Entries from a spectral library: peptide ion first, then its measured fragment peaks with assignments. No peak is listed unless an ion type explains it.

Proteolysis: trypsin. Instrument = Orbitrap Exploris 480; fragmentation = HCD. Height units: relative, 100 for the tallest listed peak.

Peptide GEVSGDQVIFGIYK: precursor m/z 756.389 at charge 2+
129.102	9	y1-H2O+
130.086	7	y1-NH3+
136.076	6	Imm-Y
145.061	4	int SG
147.113	15	y1+
159.076	35	a2+
159.113	8	int VS-CO
187.071	100	b2+
187.108	21	int VS
244.094	7	int DQ
258.146	6	a3+
260.088	7	int SGD
286.140	25	b3+
292.166	7	y2-H2O+
301.115	8	int GDQ
310.176	50	y2+
318.182	12	int IFG
343.161	4	int DQV
355.162	5	b4-H2O+
359.157	5	int VSGD
373.172	9	b4+
388.146	13	int SGDQ
400.182	7	int GDQV
417.250	4	int VIFG
423.260	7	y3+
480.282	45	y4+
627.350	62	y5+
655.268	5	b7-H2O+
740.434	49	y6+
754.335	3	b8-H2O+
839.503	27	y7+
950.535	10	y8-NH3+
967.560	13	y8+
1082.588	12	y9+
1139.609	40	y10+
1208.633	4	y11-H2O+
1209.623	4	y11-NH3+
1226.642	50	y11+
1325.712	6	y12+
Match confidence: almost certain, 99%

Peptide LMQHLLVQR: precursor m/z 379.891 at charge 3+
110.071	56	Imm-H
112.087	7	Imm-R-NH3
158.092	7	y1-NH3+
175.119	100	y1+
217.137	28	a2+
286.152	12	y2-NH3+
303.178	26	y2+
383.240	45	y6++
397.164	30	int MQH
402.246	56	y3+
482.254	8	a4+
510.248	10	b4+
512.789	16	y8++
515.330	96	y4+
623.332	6	b5+
628.414	100	y5+
765.472	70	y6+
Match confidence: almost certain, 99%

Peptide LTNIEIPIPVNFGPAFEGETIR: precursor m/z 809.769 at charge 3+
120.081	37	Imm-F
141.102	10	int PA-CO
155.082	8	int GP
169.097	12	int PA
175.119	11	y1+
183.149	19	int IP-CO
187.144	6	a2+
197.129	29	b2-H2O+
200.139	11	int NI-CO
211.144	15	int IP
215.139	12	b2+
216.098	7	int TN
226.119	6	int GPA
228.135	9	int NI
234.124	9	int NF-CO
243.134	12	int IE
262.119	11	int NF
311.172	66	b3-H2O+
319.141	6	int NFG
329.182	27	b3+
356.218	6	int IEI
357.178	13	int NIE
389.251	9	y3+
407.265	10	int PIPV
414.272	14	a4+
442.266	18	b4+
470.260	6	int NIEI
510.261	30	y9++
515.262	7	int PVNFG
521.306	7	int PIPVN
538.773	7	y10++
543.314	8	a5+
553.298	13	b5-H2O+
554.280	10	b5-NH3+
571.308	40	b5+
575.314	37	y5+
666.383	9	b6-H2O+
667.371	10	b6-NH3+
684.393	28	b6+
704.357	38	y6+
758.874	10	y14-NH3++
767.387	22	y14++
781.445	19	b7+
851.425	52	y7+
894.530	16	b8+
922.463	24	y8+
1019.516	100	y9+
1076.537	90	y10+
1223.605	33	y11+
1320.617	5	y12-NH3+
1337.648	40	y12+
1436.726	5	y13+
1533.771	17	y14+
Match confidence: almost certain, 99%

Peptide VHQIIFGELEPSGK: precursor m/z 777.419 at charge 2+
110.071	25	Imm-H
120.081	5	Imm-F
129.102	9	y1-H2O+
130.086	3	y1-NH3+
147.113	6	y1+
186.123	3	y2-H2O+
204.134	11	y2+
209.140	17	a2+
214.155	4	int QI-CO
227.175	3	int II
237.134	100	b2+
242.150	6	int QI
243.134	3	int EL
266.125	12	int HQ
291.167	8	y3+
334.140	4	int FGE
347.182	3	b3-H2O+
348.166	4	b3-NH3+
355.234	4	int QII
365.193	69	b3+
370.208	8	y4-H2O+
379.209	6	int HQI
388.218	98	y4+
447.224	5	int IFGE
450.282	4	a4+
478.277	26	b4+
492.293	5	int HQII
499.251	11	y5-H2O+
517.261	12	y5+
563.366	3	a5+
591.361	13	b5+
630.345	11	y6+
650.351	3	y12-H2O++
727.885	15	y13++
738.429	6	b6+
759.388	4	y7+
768.909	3	p-NH3++
816.409	22	y8+
924.493	7	b8+
963.477	32	y9+
1037.578	4	b9+
1076.561	32	y10+
1166.620	7	b10+
1189.645	26	y11+
1299.693	4	y12-H2O+
1300.681	13	y12-NH3+
1317.703	26	y12+
Match confidence: almost certain, 99%

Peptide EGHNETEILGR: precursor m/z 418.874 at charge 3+
110.071	87	Imm-H
112.087	8	Imm-R-NH3
158.092	19	y1-NH3+
175.119	100	y1+
215.114	10	y2-NH3+
232.141	32	y2+
345.224	76	y3+
458.308	48	y4+
549.205	12	b5-H2O+
567.217	8	b5+
569.339	9	y5-H2O+
587.351	18	y5+
650.253	17	b6-H2O+
779.298	10	b7-H2O+
797.309	9	b7+
Match confidence: almost certain, 99%

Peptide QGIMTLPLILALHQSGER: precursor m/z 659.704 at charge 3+
110.071	72	Imm-H
175.119	90	y1+
186.087	55	b2+
282.145	33	b3-NH3+
299.172	47	b3+
324.229	49	int LPL
448.216	42	y4+
576.278	69	y5+
667.384	100	y12++
713.333	86	y6+
826.417	56	y7+
836.473	26	b8-H2O+
897.454	90	y8+
1010.538	99	y9+
1123.625	38	y10+
1333.760	54	y12+
Match confidence: almost certain, 99%